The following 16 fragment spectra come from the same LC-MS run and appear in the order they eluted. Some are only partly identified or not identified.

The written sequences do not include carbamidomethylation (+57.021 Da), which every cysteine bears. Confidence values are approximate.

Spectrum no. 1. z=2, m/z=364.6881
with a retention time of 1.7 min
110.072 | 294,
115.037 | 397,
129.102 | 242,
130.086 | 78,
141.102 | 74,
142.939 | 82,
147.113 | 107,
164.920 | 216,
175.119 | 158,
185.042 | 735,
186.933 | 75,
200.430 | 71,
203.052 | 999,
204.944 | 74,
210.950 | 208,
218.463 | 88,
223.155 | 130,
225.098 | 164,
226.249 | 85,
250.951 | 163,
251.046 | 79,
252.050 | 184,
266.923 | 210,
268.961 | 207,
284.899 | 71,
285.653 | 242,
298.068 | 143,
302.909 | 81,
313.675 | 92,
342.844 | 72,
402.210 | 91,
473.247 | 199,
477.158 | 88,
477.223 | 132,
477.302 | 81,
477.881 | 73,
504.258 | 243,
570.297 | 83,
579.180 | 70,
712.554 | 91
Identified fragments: no ion series assigned
First choice: none found

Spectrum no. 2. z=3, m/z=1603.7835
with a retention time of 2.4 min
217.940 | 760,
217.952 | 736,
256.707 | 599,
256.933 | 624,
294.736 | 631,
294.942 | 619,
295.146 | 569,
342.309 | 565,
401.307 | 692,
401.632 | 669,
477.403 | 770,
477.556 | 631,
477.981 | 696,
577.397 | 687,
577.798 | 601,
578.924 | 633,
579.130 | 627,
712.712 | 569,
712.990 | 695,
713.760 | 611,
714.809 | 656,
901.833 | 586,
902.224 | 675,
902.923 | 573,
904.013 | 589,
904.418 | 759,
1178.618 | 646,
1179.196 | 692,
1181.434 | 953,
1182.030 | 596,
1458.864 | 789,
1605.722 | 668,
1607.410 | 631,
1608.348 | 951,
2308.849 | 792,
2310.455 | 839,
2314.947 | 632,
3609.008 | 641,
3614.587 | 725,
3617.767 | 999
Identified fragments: no ion series assigned
First choice: unidentified

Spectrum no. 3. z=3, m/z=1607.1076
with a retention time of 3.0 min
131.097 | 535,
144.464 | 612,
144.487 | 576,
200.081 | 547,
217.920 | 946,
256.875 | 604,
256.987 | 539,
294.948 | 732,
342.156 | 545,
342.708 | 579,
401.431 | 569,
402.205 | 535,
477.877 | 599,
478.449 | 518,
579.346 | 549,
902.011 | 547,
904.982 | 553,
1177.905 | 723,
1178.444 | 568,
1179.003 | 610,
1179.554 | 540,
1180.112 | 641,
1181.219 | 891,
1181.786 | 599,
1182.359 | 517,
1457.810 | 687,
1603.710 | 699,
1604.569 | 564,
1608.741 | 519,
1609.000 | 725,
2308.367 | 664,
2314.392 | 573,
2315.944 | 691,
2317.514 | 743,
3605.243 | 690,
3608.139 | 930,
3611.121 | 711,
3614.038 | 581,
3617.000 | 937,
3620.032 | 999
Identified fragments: no ion series assigned
First choice: unassigned

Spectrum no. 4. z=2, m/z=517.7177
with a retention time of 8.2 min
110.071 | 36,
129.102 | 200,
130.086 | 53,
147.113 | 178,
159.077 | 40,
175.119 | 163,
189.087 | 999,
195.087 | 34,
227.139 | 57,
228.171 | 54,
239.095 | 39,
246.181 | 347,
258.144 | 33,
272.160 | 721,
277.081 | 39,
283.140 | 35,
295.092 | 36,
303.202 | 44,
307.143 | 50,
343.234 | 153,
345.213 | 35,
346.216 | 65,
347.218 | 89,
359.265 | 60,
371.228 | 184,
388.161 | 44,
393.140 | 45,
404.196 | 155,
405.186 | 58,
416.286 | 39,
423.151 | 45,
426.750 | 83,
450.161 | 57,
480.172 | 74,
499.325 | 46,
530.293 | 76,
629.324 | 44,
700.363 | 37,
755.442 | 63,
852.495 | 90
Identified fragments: no ion series assigned
First choice: no reliable match

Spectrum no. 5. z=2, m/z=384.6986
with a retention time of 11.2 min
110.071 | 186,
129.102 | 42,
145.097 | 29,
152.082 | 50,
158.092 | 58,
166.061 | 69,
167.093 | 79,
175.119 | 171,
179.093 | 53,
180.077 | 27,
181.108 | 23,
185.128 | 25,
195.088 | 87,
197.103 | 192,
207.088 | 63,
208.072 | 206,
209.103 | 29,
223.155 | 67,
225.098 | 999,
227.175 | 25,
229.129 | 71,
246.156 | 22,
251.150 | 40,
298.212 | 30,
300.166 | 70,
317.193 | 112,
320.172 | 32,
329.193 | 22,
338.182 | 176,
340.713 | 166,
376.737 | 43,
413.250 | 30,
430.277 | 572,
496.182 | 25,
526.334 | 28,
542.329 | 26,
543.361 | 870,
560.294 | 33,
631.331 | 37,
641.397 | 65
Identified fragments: 110.071 imm H, 175.119 y(1), 317.193 y(3), 195.088 b(2), 167.093 a(2), 229.129 y(2)-NH3, 300.166 y(3)-NH3, 158.092 y(1)-NH3, 631.331 y(6), 246.156 y(2)
First choice: HGWAAAR - fair

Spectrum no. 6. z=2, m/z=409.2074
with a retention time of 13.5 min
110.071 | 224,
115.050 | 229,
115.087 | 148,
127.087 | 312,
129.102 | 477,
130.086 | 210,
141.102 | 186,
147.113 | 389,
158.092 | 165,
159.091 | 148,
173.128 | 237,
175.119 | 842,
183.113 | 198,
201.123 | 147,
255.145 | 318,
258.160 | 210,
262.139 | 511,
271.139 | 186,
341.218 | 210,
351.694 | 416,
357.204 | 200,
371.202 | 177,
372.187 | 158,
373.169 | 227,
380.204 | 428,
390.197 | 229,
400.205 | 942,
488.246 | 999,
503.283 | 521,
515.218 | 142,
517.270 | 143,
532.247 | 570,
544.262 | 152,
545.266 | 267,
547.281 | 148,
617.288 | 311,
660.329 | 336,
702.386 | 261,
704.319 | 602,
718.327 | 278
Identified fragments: 488.246 y(4), 400.205 p-H2O²⁺, 175.119 y(1), 704.319 y(6), 617.288 y(5), 173.128 a(2), 183.113 b(2)-H2O, 158.092 y(1)-NH3, 201.123 b(2)
First choice: LSEPTDR - fair

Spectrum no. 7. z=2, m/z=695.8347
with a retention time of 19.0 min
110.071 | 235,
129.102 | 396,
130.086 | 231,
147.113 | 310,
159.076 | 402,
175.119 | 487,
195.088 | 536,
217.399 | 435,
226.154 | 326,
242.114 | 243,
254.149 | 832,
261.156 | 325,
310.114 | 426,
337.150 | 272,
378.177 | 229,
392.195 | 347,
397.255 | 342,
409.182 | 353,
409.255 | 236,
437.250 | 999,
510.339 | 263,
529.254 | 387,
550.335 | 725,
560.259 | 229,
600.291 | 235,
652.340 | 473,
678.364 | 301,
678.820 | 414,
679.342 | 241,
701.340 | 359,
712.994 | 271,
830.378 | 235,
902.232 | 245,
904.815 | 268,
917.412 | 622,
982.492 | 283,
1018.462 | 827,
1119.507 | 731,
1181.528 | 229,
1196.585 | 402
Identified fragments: no ion series assigned
First choice: unidentified

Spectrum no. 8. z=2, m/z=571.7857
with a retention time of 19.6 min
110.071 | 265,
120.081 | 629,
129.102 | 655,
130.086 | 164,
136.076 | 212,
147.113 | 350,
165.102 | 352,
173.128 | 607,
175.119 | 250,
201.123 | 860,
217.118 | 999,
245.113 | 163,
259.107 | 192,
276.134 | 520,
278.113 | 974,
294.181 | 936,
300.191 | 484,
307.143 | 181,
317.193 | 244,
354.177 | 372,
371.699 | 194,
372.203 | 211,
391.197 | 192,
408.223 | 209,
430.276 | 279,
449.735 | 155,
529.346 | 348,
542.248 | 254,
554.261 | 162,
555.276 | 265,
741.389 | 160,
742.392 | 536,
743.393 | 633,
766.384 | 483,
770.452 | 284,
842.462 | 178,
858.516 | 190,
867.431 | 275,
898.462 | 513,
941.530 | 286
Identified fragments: no ion series assigned
First choice: unidentified

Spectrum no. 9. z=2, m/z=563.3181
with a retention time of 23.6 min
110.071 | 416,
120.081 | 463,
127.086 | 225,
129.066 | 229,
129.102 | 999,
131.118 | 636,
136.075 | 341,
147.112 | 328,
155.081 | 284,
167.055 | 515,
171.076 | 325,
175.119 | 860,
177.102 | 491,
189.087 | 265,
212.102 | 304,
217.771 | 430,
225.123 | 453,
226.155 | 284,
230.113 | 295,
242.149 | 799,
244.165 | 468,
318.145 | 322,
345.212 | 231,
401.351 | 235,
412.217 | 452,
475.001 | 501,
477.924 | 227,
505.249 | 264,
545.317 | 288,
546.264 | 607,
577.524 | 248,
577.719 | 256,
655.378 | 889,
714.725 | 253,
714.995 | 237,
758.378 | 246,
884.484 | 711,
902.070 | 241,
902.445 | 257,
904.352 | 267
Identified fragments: 129.102 y(1)-H2O, 655.378 y(6), 242.149 b(2), 884.484 y(8), 244.165 y(2), 225.123 b(2)-NH3, 412.217 int PNVT, 147.112 y(1), 226.155 y(2)-H2O, 345.212 y(3)
First choice: LQTQPNVTPK - good
Formula: C49H84N14O16
Taxon: Phaffia rhodozyma

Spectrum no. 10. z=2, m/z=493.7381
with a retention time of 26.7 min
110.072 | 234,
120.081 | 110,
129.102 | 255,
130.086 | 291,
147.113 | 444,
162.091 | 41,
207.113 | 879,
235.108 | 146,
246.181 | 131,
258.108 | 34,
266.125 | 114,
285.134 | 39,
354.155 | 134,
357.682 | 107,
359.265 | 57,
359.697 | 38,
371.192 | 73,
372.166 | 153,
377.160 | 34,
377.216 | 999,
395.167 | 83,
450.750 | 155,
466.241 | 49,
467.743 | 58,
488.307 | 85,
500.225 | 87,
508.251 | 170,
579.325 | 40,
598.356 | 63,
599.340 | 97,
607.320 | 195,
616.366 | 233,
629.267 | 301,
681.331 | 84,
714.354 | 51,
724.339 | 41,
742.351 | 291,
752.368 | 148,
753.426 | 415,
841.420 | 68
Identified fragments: 207.113 a(2), 752.368 y(7), 235.108 b(2), 120.081 imm F, 681.331 y(6), 466.241 y(4)
First choice: SFASQGAYR - tentative
Probable co-eluting peptide: SFHQELVK (2+), giving 147.113 y(1), 246.181 y(2), 359.265 y(3), 372.166 b(3), 488.307 y(4), 500.225 b(4), 616.366 y(5), 629.267 b(5), 742.351 b(6), 753.426 y(6), 841.420 b(7)

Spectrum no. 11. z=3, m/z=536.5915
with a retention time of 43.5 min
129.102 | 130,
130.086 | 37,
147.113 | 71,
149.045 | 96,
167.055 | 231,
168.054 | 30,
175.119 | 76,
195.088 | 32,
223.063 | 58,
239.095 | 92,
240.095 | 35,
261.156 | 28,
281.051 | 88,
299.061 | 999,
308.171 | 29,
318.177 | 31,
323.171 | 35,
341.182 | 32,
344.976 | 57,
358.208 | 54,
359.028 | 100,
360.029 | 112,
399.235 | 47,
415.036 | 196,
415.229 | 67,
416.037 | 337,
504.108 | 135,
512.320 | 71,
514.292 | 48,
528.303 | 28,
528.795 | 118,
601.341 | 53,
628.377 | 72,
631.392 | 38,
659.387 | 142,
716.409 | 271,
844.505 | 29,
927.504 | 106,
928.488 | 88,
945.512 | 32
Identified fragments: 175.119 y(1), 601.341 y(7), 399.235 y(4)-NH3
First choice: MGGEDFQK(+114.04)GAGGLAR - tentative; else MNEIFWEELGNPK picked at isotope +1 - speculative
The fragments do not clearly separate these candidates.

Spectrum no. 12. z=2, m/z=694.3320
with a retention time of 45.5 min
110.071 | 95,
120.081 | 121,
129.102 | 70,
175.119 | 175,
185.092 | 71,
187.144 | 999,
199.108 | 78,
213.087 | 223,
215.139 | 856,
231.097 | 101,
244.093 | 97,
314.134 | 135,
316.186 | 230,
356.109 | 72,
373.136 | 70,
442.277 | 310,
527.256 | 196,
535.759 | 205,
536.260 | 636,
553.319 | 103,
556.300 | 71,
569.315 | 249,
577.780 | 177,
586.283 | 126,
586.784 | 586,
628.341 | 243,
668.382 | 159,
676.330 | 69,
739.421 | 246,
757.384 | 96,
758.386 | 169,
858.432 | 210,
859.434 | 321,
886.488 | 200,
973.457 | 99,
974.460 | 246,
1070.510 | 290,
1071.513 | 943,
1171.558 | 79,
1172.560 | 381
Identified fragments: 569.315 y(5), 739.421 y(7), 886.488 y(8), 175.119 y(1), 668.382 y(6), 120.081 imm F, 231.097 a(2), 110.071 imm H, 356.109 b(3)-H2O
First choice: EEDQFAVGSHLR - good
Formula: C59H90N18O21
Taxon: Phaffia rhodozyma

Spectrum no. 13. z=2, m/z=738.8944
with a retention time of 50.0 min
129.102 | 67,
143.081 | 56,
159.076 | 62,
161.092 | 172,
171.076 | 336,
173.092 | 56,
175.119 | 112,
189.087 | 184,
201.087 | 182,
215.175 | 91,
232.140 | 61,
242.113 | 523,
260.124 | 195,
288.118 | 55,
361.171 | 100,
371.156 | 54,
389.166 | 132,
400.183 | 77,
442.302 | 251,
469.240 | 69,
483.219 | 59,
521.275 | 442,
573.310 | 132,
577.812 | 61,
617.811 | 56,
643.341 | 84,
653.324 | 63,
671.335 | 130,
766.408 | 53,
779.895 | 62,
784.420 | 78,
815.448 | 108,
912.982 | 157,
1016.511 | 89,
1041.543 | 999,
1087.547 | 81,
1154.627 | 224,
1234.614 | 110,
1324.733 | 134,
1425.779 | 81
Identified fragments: no ion series assigned
First choice: none found

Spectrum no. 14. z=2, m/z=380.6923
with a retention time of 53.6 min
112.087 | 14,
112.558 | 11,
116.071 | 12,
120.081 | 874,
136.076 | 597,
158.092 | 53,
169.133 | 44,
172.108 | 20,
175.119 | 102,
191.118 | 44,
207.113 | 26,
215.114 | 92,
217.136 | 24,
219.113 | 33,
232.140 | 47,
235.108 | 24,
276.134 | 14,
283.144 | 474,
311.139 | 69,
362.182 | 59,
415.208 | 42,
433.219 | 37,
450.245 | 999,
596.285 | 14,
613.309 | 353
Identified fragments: no ion series assigned
First choice: not identified

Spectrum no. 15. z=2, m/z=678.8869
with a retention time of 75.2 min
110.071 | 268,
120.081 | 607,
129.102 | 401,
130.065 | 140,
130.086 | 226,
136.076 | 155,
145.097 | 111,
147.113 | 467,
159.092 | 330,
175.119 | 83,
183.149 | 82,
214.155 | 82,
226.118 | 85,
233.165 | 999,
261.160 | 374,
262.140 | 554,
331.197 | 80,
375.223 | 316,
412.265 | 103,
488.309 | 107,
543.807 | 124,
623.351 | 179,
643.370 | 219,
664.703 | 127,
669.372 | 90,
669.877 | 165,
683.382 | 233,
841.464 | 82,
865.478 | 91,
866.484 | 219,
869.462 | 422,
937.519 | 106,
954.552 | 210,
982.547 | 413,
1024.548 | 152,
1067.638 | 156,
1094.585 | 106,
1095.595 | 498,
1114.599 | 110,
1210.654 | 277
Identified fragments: 262.140 y(2), 147.113 y(1), 869.462 b(8), 982.547 b(9), 129.102 y(1)-H2O, 159.092 imm W, 375.223 y(3), 1210.654 b(11), 683.382 b(7), 130.086 y(1)-NH3, 954.552 a(9), 669.877 p-H2O²⁺, 488.309 y(4), 412.265 b(4), 841.464 a(8)
First choice: RLAAPSSWLLDK - good
Formula: C62H101N17O17
Taxon: Phaffia rhodozyma

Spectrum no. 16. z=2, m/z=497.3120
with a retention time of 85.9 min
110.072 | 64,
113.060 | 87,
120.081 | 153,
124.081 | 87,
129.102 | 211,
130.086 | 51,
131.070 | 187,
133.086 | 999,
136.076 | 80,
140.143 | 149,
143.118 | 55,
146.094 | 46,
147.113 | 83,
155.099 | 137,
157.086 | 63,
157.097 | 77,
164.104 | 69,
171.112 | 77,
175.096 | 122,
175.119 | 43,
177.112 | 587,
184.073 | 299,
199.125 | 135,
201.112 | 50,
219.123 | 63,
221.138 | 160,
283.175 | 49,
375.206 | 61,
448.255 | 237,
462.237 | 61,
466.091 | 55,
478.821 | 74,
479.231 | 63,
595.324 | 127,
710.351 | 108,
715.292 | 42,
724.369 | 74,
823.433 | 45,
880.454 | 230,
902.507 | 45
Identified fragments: no ion series assigned
First choice: no confident match

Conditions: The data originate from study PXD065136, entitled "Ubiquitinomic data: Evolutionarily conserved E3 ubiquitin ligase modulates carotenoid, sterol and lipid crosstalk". The sample analysed here came from Phaffia rhodozyma. Enzyme: trypsin. Instrument: Q Exactive HF-X (fragmentation by HCD).